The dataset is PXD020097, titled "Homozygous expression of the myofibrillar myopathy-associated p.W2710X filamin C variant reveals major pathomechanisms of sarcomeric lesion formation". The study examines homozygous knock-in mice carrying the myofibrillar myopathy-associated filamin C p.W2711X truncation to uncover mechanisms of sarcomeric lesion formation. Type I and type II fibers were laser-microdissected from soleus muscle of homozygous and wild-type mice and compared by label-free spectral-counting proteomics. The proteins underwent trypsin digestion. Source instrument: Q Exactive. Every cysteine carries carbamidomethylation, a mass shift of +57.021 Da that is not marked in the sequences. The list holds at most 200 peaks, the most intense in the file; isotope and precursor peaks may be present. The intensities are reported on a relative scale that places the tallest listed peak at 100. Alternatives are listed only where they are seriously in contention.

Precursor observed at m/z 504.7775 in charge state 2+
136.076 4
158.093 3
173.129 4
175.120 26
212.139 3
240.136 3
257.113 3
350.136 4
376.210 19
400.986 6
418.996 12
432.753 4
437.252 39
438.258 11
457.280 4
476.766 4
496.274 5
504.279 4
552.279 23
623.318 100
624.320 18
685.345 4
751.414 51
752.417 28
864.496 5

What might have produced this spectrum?
GSLKADYVR
Est. probability: 99%

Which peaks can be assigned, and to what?
ion	m/z
imm(Y)	136.076
y1-NH3	158.093
y1	175.120
b3-H2O	240.136
internal ADY	350.136
y6++	376.210
y7++	432.753
y3	437.252
y3 isotope	438.258
b5	457.280
y4	552.279
y5	623.318
y5 isotope	624.320
y6	751.414
y6 isotope	752.417
y7	864.496

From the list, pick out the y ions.
y1, y3, y4, y5, y6 and y7.

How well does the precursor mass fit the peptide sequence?
Theoretical m/z = 504.7773, thus error = +0.4 ppm.